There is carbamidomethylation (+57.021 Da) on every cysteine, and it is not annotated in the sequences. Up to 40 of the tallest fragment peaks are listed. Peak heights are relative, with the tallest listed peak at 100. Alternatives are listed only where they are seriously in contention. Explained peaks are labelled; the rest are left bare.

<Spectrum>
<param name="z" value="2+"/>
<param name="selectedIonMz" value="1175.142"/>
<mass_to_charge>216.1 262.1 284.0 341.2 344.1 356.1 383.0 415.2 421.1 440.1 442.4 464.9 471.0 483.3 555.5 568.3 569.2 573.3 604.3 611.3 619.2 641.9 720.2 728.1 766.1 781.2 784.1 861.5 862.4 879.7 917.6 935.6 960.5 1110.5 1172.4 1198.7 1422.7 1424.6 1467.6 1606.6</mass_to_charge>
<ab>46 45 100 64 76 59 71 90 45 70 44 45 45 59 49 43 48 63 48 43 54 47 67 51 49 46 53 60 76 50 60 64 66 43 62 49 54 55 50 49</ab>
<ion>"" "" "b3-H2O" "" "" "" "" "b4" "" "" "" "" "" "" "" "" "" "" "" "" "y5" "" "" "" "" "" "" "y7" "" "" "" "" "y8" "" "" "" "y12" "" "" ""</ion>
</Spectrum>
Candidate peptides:
* ATELLQSALSVYLVELETLEK | 90%
Chemical formula: C106H177N23O36
Matched intensity: 19%
Cleavages seen: 5 of 20
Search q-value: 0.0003

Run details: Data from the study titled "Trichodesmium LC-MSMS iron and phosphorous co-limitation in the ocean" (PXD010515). Sampled organism(s): Trichodesmium erythraeum IMS101. Sample details: strain: IMS101. Proteins were cut into peptides with trypsin. Tandem mass spectra were obtained on Orbitrap Fusion. Fragment masses are of low resolution, good to about 0.5 m/z.